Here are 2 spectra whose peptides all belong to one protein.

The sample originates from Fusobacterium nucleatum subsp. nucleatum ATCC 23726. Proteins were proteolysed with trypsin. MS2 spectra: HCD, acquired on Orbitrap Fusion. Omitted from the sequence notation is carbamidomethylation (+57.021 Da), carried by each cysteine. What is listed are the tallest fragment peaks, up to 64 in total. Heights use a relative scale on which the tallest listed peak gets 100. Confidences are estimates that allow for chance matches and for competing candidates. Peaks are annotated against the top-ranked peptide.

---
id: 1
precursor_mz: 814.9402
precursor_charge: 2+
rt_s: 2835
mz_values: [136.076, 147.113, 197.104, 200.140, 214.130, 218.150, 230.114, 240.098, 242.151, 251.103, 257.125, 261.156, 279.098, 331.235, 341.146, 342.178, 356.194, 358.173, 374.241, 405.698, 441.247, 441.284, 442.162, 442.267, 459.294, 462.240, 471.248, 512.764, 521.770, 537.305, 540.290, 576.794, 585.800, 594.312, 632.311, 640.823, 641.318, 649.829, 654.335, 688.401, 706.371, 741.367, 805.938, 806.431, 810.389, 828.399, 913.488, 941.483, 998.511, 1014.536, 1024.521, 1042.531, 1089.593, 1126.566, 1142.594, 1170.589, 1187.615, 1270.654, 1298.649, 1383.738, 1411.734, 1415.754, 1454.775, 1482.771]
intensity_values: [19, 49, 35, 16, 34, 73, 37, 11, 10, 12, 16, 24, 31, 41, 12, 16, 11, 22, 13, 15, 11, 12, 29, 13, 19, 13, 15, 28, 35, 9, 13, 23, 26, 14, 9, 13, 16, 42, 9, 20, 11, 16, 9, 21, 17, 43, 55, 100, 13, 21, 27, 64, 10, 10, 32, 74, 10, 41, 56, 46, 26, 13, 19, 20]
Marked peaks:
- 147.11: y1
- 197.10: b2-17
- 200.14: y2-18
- 214.13: b2
- 218.15: y2
- 230.11: internal-TQ
- 242.15: internal-QL
- 257.13: internal-QQ
- 331.24: y3
- 358.17: internal-TQQ
- 405.70: b9-18^2
- 441.25: internal-QQLA
- 441.28: y4-18
- 442.27: y4-17
- 459.29: y4
- 462.24: b10-18^2
- 471.25: b10^2
- 512.76: b11-18^2
- 521.77: b11^2
- 540.29: b5
- 576.79: b12-18^2
- 585.80: b12^2
- 640.82: b13-18^2
- 641.32: b13-17^2
- 649.83: b13^2
- 654.34: b7
- 688.40: y6
- 706.37: b14^2
- 741.37: b8
- 805.94: p-18^2
- 806.43: p-17^2
- 810.39: b9-18
- 828.40: b9
- 913.49: a10
- 941.48: b10
- 1014.54: a11
- 1024.52: b11-18
- 1042.53: b11
- 1089.59: y11
- 1142.59: a12
- 1170.59: b12
- 1270.65: a13
- 1298.65: b13
- 1383.74: a14
- 1411.73: b14
- 1415.75: y14
- 1454.78: a15
- 1482.77: b15
Peptide call: GRPTQGGSSITQQLAK
Estimated confidence: confident

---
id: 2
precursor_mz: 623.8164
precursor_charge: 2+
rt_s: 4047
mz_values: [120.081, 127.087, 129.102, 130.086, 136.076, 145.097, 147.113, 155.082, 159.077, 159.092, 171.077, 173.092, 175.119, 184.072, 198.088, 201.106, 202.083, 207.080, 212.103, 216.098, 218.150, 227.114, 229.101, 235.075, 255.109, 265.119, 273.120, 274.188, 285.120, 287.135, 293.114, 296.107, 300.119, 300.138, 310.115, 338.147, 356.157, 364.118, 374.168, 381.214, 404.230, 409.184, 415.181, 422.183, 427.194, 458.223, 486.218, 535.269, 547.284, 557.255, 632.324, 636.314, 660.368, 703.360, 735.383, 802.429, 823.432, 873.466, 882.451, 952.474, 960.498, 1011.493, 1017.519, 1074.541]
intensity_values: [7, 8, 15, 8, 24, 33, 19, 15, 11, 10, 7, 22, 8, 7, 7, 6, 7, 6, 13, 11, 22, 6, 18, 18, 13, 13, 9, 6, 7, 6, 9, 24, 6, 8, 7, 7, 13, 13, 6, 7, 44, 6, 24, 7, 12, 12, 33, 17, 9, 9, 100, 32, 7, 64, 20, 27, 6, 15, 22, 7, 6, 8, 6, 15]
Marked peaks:
- 129.10: y1-18
- 130.09: y1-17
- 145.10: a2
- 147.11: y1
- 155.08: b2-18
- 159.08: internal-TG
- 159.09: W immonium
- 173.09: b2
- 184.07: internal-GGS-18
- 198.09: internal-TGG-18
- 201.11: internal-PM-28
- 202.08: internal-GGS
- 212.10: b3-18
- 216.10: internal-TGG
- 218.15: y2
- 229.10: internal-PM
- 273.12: internal-GGSA
- 287.14: b4
- 300.14: internal-APM
- 356.16: b5-18
- 374.17: b5
- 404.23: y3
- 415.18: internal-PMW
- 427.19: b6-18
- 486.22: internal-APMW
- 535.27: y4
- 632.32: y5
- 703.36: y6
- 802.43: y7
- 873.47: y8
- 960.50: y9
- 1017.52: y10
- 1074.54: y11
Peptide call: ATGGSAVAPMWAK
Estimated confidence: confident
Probably mixed in: M[+15.9949]SEFVTLCSR [z=2] - y1 175.12, b2 235.08, b3 364.12, y3 422.18, y5 636.31, y6 735.38, y7 882.45, y8 1011.49

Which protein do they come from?
Penicillin-binding protein, 1A family (HMPREF0397_2079, D5RFU4).

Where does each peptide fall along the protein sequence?
GRPTQGGSSITQQLAK (114-129), ATGGSAVAPMWAK (591-603).

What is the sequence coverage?
They account for 29 of the protein's 750 residues (4%).